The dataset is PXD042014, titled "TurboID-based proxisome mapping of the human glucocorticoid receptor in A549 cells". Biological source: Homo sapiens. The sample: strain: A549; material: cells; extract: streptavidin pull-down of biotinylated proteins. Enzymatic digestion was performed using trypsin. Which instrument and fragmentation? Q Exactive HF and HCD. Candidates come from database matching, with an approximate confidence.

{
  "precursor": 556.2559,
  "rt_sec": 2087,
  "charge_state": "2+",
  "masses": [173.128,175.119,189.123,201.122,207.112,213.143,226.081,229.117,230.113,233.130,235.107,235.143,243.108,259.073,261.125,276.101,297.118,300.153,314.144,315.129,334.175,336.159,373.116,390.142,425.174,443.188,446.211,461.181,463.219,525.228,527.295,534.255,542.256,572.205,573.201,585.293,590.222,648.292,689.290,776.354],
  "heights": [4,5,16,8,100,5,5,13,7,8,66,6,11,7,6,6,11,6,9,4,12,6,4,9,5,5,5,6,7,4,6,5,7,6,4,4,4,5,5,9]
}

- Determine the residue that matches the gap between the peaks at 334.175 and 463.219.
  The gap equals 129.044 and corresponds to glutamate (E), which has a residue mass of 129.043.

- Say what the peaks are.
  y2 +LG 189.123
y3 +M(ox) 336.159
b2 +AY 235.107
b3 +V 334.175
b4 +E 463.219
b5 +A 534.255
b6 +N 648.292
b7 +Q 776.354
a2 207.112
int. VE-28 201.122
int. VE 229.117
int. M(ox)L-28 233.130
int. NQ 243.108
int. M(ox)L 261.125
int. QM(ox) 276.101
int. EAN-18 297.118
int. VEA 300.153
int. ANQ 314.144
int. EAN 315.129
int. NQM(ox) 390.142
int. EANQ 443.188
int. ANQM(ox) 461.181

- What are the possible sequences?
  1. AYVEANQM(ox)LG, probability 99%

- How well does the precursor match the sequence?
  Referenced to the computed m/z of 556.2581, the error is -3.9 ppm.